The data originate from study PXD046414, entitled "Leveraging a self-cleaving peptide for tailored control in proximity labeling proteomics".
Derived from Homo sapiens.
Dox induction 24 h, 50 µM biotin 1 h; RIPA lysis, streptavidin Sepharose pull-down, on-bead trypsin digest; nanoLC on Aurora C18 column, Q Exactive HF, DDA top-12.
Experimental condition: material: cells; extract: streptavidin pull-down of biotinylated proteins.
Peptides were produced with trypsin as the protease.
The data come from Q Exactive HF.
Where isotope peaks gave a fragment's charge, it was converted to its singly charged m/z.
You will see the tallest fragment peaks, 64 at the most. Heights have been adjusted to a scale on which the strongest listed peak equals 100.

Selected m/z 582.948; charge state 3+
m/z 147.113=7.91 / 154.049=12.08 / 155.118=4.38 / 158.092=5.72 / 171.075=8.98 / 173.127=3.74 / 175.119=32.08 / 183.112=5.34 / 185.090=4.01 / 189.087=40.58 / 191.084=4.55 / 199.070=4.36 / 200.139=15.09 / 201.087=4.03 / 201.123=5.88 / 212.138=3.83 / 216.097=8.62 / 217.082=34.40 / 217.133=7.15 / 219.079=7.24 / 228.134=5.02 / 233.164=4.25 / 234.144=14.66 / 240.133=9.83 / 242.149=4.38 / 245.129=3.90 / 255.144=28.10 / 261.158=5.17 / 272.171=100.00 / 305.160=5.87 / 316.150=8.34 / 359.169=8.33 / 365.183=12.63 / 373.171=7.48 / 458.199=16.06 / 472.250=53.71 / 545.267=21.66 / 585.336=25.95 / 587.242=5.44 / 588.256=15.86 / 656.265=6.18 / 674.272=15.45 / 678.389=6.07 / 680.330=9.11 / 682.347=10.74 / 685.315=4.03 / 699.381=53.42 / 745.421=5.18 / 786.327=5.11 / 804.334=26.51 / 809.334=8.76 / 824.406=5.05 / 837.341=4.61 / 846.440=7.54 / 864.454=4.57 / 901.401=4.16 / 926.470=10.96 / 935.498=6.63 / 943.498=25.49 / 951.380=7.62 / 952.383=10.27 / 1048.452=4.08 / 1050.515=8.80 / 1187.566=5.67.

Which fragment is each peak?
y1 175.119, y2 272.171, y4 472.250, y5 585.336, y6 699.381, y7 846.440, y8 943.498, y10 1187.566, b2 217.082, b7 804.334, b9 1048.452, y1-NH3 158.092, y2-NH3 255.144, y6-NH3 682.347, y8-NH3 926.470, b2-H2O 199.070, b7-H2O 786.327, a2 189.087, internal-NI-CO 200.139, internal-AE 201.087, internal-SQ 216.097, internal-PF-CO 217.133, internal-NI 228.134, internal-PF 245.129, internal-PFN 359.169, internal-KED 373.171

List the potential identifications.
  SESQKEDPFNIAEPR (confidence 99%)

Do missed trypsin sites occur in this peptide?
Yes, 1: after K5.

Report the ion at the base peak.
That's y2 at m/z 272.171, in other words the last 2 residues (PR), charge 1+.

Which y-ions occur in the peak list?
y1, y2, y4, y5, y6, y7, y8 and y10.